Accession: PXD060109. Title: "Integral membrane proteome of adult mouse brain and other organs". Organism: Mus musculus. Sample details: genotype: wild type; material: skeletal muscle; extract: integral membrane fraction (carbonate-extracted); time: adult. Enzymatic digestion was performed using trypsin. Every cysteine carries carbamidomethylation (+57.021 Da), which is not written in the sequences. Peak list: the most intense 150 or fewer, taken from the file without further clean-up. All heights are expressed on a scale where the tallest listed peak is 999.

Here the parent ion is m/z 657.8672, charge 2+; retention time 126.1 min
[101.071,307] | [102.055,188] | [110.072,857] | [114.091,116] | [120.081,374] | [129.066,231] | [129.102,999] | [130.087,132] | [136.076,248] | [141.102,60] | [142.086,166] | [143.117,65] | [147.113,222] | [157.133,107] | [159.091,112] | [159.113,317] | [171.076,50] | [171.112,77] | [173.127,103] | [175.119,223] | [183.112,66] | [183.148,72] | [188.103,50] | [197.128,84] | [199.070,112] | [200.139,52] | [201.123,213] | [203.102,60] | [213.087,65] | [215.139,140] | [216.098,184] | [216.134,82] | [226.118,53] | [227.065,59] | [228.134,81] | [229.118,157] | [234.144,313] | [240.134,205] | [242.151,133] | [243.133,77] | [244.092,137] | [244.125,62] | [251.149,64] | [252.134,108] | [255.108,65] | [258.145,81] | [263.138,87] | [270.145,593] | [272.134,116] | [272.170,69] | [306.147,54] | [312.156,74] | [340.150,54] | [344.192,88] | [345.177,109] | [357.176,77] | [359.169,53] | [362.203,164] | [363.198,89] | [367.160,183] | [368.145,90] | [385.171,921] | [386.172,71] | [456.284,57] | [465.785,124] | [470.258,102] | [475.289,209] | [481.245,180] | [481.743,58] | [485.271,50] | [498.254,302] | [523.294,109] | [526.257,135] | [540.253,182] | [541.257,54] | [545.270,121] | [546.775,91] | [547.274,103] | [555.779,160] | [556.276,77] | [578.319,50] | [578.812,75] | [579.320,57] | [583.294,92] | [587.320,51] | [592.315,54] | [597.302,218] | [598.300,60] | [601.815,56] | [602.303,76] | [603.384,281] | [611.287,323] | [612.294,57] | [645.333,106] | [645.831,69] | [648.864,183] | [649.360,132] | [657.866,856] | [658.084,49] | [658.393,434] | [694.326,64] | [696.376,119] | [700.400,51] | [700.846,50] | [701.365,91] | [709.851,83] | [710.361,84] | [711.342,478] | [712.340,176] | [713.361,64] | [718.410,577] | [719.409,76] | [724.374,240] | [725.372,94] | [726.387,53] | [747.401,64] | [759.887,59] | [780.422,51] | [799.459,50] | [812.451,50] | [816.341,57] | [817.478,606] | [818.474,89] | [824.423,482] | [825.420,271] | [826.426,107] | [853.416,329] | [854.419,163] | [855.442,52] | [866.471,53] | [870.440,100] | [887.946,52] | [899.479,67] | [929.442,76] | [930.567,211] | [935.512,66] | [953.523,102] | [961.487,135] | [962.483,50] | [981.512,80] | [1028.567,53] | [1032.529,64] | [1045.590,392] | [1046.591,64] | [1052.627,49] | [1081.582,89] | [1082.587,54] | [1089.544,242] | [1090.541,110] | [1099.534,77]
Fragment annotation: 147.113 = y1; 234.144 = y2; 362.203 = y3; 475.289 = y4; 603.384 = y5; 718.410 = y6; 817.478 = y7; 930.567 = y8; 465.785 = y8++; 1045.590 = y9; 523.294 = y9++; 587.320 = y10++; 142.086 = b1; 270.145 = b2; 385.171 = b3; 498.254 = b4; 953.523 = b8; 1081.582 = b9; 129.102 = y1-H2O; 130.087 = y1-NH3; 216.134 = y2-H2O; 344.192 = y3-H2O; 345.177 = y3-NH3; 700.400 = y6-H2O; 799.459 = y7-H2O; 1028.567 = y9-NH3; 578.319 = y10-H2O++; 578.812 = y10-NH3++; 252.134 = b2-H2O; 367.160 = b3-H2O; 368.145 = b3-NH3; 935.512 = b8-H2O; 114.091 = a1; 242.151 = a2; 357.176 = a3; 470.258 = a4; 648.864 = prec-H2O++; 657.866 = prec++; 456.284 = internal-LVDK; 485.271 = internal-DKLQ; 101.071 = immonium Q; 386.172 = b3 iso1; 579.320 = y10-NH3++ iso1; 649.360 = prec-H2O++ iso1; 719.409 = y6 iso1; 818.474 = y7 iso1; 1046.591 = y9 iso1; 1082.587 = b9 iso1
Call: (fo)-LQDLVDKLQSK
Estimated confidence: 80%